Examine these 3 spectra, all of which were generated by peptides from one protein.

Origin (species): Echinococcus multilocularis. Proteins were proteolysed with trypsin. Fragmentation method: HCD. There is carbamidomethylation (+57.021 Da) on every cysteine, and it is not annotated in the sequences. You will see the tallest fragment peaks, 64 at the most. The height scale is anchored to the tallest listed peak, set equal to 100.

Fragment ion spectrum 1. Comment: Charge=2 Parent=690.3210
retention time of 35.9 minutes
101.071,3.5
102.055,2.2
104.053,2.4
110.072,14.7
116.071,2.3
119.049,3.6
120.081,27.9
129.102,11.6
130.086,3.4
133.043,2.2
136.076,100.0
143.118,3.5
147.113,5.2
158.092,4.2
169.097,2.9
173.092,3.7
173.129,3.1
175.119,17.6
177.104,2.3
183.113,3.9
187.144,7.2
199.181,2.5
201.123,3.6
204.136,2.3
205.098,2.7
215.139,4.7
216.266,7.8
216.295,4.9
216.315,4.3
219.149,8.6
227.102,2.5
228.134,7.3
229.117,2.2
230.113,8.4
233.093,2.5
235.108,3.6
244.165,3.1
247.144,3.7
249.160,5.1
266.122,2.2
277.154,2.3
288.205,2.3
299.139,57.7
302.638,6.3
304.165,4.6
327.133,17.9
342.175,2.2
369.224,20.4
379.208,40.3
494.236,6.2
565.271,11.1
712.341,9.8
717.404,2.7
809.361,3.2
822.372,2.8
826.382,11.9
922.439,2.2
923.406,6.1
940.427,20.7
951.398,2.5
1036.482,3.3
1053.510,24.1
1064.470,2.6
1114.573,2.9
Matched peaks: [(120.081, "imm(F)"), (136.076, "imm(Y)"), (158.092, "y(1)-NH3"), (175.119, "y(1)"), (177.104, "int GF-CO"), (205.098, "int GF"), (228.134, "int LN"), (249.160, "int YL-CO"), (277.154, "int YL"), (299.139, "a(2)"), (327.133, "b(2)"), (342.175, "int LNN"), (379.208, "y(3)"), (494.236, "y(4)"), (565.271, "y(5)"), (712.341, "y(6)"), (809.361, "y(7)-NH3"), (826.382, "y(7)"), (923.406, "y(8)-NH3"), (940.427, "y(8)"), (1036.482, "y(9)-NH3"), (1053.510, "y(9)")]
Top hit: YYLNNFADGFR
Conf.: 0.99

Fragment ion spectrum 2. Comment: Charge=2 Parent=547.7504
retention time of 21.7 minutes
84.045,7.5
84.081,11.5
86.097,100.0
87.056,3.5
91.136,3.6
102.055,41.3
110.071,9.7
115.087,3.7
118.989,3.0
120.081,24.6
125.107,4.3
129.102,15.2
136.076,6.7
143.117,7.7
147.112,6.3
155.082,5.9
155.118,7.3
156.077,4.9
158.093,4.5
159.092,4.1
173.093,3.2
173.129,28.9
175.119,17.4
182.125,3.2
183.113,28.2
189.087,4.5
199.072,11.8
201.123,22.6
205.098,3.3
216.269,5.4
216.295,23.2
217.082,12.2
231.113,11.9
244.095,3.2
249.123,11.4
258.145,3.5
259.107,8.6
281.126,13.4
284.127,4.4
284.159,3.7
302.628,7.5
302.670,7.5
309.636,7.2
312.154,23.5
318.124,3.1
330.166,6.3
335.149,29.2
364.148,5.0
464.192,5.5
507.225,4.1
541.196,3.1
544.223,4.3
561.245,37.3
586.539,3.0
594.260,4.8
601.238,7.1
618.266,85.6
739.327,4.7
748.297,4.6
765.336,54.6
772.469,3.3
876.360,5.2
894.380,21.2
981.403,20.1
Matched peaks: [(84.045, "imm(E-H2O)"), (86.097, "imm(L/I)"), (102.055, "imm(E)"), (120.081, "imm(F)"), (155.082, "int GP"), (158.093, "y(1)-NH3"), (173.129, "a(2)"), (175.119, "y(1)"), (183.113, "b(2)-H2O"), (189.087, "int SE-CO"), (199.072, "int SE-H2O"), (201.123, "b(2)"), (205.098, "int FG"), (217.082, "int SE"), (281.126, "y(4)^2+"), (309.636, "y(5)^2+"), (312.154, "b(3)-H2O"), (318.124, "y(2)-NH3"), (330.166, "b(3)"), (335.149, "y(2)"), (364.148, "int SEF"), (464.192, "y(3)"), (544.223, "y(4)-NH3"), (561.245, "y(4)"), (601.238, "y(5)-NH3"), (618.266, "y(5)"), (765.336, "y(6)"), (876.360, "y(7)-H2O"), (894.380, "y(7)"), (981.403, "y(8)")]
Top hit: LSEFGPECR
Conf.: 0.99

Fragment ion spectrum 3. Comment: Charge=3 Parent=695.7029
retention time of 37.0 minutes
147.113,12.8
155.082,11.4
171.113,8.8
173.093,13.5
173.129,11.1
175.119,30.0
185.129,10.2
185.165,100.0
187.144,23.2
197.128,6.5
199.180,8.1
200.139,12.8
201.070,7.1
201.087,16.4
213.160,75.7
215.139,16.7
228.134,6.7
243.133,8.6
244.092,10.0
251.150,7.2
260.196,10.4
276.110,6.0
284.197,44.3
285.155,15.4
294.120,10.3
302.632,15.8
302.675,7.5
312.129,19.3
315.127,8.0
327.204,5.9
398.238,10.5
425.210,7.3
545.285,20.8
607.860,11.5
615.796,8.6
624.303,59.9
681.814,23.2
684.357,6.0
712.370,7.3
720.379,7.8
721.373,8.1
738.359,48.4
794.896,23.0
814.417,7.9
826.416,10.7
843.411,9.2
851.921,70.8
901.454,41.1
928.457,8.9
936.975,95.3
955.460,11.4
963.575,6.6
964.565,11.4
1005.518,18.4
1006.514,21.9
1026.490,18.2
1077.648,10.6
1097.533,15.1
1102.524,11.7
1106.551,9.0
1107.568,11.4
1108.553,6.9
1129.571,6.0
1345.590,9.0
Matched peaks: [(171.113, "int AV"), (175.119, "y(1)"), (185.129, "int IA"), (185.165, "a(2)"), (200.139, "int NL-CO"), (213.160, "b(2)"), (228.134, "int NL"), (244.092, "int DQ"), (284.197, "b(3)"), (285.155, "int AVN"), (327.204, "int VNL"), (398.238, "int IAVN"), (545.285, "y(4)"), (615.796, "y(10)-NH3^2+"), (624.303, "y(10)^2+"), (681.814, "y(11)^2+"), (684.357, "y(5)-NH3"), (738.359, "y(12)^2+"), (794.896, "y(13)^2+"), (843.411, "y(14)-NH3^2+"), (851.921, "y(14)^2+"), (901.454, "y(15)^2+"), (928.457, "y(16)-NH3^2+"), (936.975, "y(16)^2+"), (1345.590, "y(11)-NH3")]
Top hit: VIAVNLLDQTGMERPLCR
Conf.: 0.99

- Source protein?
  Phosphatidylinositol-3-phosphatase SAC1 (EmuJ_001151400, A0A068YNK7).

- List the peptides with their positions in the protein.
  LSEFGPECR (135-143), VIAVNLLDQTGMERPLCR (329-346), YYLNNFADGFR (519-529).

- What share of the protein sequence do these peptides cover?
  They account for 38 of the protein's 626 residues (6%).